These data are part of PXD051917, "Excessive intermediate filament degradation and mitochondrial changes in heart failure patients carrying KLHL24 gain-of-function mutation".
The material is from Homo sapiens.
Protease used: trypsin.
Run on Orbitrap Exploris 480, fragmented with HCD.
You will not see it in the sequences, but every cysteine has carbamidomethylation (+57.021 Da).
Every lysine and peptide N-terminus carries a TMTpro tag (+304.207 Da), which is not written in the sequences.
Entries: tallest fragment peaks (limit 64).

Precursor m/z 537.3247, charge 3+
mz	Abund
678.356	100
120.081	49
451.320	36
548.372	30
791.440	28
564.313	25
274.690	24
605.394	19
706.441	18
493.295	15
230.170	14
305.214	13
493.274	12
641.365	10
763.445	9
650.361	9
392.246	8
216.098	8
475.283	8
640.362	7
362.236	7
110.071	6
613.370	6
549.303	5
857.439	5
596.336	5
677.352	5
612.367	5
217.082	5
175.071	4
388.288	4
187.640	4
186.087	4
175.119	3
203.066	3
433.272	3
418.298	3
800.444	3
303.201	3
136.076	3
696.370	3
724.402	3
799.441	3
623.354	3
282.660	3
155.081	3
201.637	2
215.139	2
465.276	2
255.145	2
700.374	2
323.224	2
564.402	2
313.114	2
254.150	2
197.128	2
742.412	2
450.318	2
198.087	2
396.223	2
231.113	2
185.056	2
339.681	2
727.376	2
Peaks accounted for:
y1 +K: 451.320
y2 +P: 548.372
y2++: 274.690
y3 +G: 605.394
y3++: 303.201
y4 +T: 706.441
b1 +G: 362.236
b2 +M: 493.274
b3 +A: 564.313
b4 +N: 678.356
b5 +L: 791.440
a2: 465.276
a4: 650.361
a5: 763.445
internal GP: 155.081
internal AN: 186.087
internal LT-H2O: 197.128
internal LT: 215.139
tag ion: 305.214
Best hit: GMANLLTGPK (0.99)
Modified residues: only the fixed ones; Formula: C59[13C]14H126N14[15N]4O19S; Theoretical neutral mass: 1608.9518 Da; Precursor mass error: +0.3 ppm; Intensity explained: 59%; Backbone bonds with an ion: 9 of 9; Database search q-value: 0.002; Protein match: Synaptic vesicle membrane protein VAT-1 homolog (VAT1, Q99536); Specificity: one end was not made by the enzyme; Order taken from the database: none